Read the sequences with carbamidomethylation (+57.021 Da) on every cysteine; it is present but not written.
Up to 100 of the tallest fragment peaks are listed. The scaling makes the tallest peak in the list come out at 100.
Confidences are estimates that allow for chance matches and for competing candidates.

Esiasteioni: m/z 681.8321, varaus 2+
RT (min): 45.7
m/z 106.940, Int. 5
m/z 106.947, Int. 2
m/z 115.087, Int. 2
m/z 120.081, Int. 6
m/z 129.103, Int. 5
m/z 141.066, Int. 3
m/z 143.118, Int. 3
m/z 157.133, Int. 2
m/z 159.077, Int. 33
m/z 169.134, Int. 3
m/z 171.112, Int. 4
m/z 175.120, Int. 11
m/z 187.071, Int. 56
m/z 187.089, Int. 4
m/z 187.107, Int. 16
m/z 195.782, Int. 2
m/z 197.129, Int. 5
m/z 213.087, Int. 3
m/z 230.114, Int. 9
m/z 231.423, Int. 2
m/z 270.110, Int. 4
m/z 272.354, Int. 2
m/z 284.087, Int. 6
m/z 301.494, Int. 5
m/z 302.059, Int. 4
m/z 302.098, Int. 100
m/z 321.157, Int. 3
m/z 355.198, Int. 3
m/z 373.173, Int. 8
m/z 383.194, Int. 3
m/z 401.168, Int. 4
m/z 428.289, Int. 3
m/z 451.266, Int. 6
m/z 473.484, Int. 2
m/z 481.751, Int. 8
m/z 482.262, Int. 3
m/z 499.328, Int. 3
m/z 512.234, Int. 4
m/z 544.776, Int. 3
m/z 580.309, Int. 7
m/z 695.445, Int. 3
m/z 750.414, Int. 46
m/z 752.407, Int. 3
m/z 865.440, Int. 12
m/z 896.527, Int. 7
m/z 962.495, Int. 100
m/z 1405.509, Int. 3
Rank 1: DADVPDGLEIYR 0.99
PTMs: none
Chemical formula: C59H91N15O22
Calculated mass: 1361.6463 Da
Error: +2.4 ppm
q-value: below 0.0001
Neutral mass: 1361.650 Da
Order not shown by the fragments: D1-A2, G7-L8, I10-Y11
What each peak is: 143.118 [internal-GL-CO] | 159.077 [a2] | 169.134 [internal-VP-CO] | 171.112 [internal-GL] | 175.120 [y1] | 187.071 [b2] | 197.129 [internal-VP] | 213.087 [internal-PD] | 270.110 [internal-PDG] | 284.087 [b3-H2O] | 302.098 [b3] | 321.157 [y2-NH3] | 373.173 [a4] | 383.194 [internal-ADVP] | 401.168 [b4] | 451.266 [y3] | 481.751 [y8++] | 512.234 [internal-PDGLE] | 580.309 [y4] | 750.414 [y6] | 865.440 [y7] | 962.495 [y8]

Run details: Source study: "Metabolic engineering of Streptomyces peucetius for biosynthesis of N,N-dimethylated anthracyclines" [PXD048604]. Sample: Streptomyces peucetius subsp. caesius. For digestion, trypsin was used. The spectra come from Q Exactive HF, and fragmentation was by HCD.